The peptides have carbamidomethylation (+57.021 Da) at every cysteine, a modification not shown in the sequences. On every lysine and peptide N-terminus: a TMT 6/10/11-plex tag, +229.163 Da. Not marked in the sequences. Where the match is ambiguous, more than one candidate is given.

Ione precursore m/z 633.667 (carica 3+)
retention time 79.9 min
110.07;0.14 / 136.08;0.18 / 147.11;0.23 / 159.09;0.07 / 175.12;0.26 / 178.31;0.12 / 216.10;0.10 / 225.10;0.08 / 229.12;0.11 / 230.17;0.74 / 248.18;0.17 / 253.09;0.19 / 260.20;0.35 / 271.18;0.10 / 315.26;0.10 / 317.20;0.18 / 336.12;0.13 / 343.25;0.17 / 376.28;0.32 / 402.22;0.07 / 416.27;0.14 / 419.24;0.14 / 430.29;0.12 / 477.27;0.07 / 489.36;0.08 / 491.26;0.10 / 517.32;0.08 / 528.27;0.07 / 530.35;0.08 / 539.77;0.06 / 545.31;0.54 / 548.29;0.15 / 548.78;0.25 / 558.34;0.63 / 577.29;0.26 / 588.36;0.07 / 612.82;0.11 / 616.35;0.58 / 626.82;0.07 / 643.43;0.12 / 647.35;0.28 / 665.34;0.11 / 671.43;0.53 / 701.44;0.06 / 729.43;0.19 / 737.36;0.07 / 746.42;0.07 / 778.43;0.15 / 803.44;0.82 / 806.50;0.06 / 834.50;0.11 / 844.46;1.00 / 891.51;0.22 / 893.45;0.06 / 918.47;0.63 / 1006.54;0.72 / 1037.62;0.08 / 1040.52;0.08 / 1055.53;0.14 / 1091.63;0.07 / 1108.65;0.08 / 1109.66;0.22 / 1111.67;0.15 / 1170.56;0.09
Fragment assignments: 175.12 [y1 +R], 419.24 [y3 +MI], 548.29 [y4 +E], 647.35 [y5 +V], 746.42 [y6 +V], 803.44 [y7 +G], 918.47 [y8 +D], 1055.53 [y9 +H], 528.27 [y9++], 1170.56 [y10 +D], 317.20 [b1 +S], 416.27 [b2 +V], 545.31 [b3 +E], 616.35 [b4 +A], 729.43 [b5 +L], 844.46 [b6 +D], 491.26 [b7++ +H], 548.78 [b8++ +D], 577.29 [b9++ +G], 626.82 [b10++ +V], 271.18 [y2-NH3], 402.22 [y3-NH3], 539.77 [b8-H2O++], 517.32 [a3], 588.36 [a4], 701.44 [a5], 225.10 [int. DH-CO], 229.12 [int. VE], 253.09 [int. DH], 110.07 [H immonium], 230.17 [intact tag]
Proposed peptide: SVEALDHDGVVEMIR, probability 0.99
Modifications: only the fixed ones
Intensity explained: 57%
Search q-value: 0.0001
Protein: Na(+)/H(+) exchange regulatory cofactor NHE-RF3 (Pdzk1, Q9JIL4)
Residues: 295-309
Species: Mus musculus
Observed mass: 1897.979 Da
Order not fixed by the main ion series: M13-I14

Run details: Sample source (organism): Mus musculus. The sample: material: jejunal tissue. Cleavage enzyme: trypsin. Instrument = Orbitrap Fusion Lumos; fragmentation = HCD.